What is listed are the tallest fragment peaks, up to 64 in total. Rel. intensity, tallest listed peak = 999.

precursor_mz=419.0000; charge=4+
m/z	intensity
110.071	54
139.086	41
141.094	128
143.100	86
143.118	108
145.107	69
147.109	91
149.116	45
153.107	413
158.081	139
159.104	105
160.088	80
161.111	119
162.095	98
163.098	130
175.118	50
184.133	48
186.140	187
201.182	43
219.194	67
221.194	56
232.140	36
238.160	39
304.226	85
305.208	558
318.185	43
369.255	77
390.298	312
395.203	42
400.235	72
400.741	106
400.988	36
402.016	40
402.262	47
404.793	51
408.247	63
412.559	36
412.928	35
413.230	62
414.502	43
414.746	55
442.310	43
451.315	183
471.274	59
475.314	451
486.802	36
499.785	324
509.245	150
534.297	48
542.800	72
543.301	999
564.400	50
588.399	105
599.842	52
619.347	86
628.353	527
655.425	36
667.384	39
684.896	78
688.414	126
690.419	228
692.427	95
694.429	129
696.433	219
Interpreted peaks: 175.118 y1, 232.140 y2, 395.203 y3, 509.245 y4, 471.274 y5^2, 499.785 y6^2, 543.301 y7^2, 599.842 y8^2, 400.235 y8^3, 628.353 y9^2, 475.314 b2, 588.399 b3, 534.297 y7-H2O^2, 619.347 y9-H2O^2, 390.298 a1, 414.502 precursor-H2O^4, 414.746 precursor-NH3^4
Peptide call: (+304.21)-LGLSGK(+304.21)NYGR
P(correct): 0.90
Molecular formula: C60[13C]14H125N21[15N]2O20
Share of listed intensity explained: 42%
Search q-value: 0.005
Source protein: Ribulose bisphosphate carboxylase large chain (rbcL, Q9TK52)
Measured neutral mass: 1671.971 Da

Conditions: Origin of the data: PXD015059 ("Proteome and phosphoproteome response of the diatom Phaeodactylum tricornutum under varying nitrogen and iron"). Organism: Phaeodactylum tricornutum. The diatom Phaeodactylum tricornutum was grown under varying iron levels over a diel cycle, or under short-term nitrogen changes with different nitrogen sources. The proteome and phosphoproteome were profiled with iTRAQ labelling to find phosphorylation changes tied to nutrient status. The proteins were cleaved with trypsin. Instrument = LTQ Orbitrap Velos.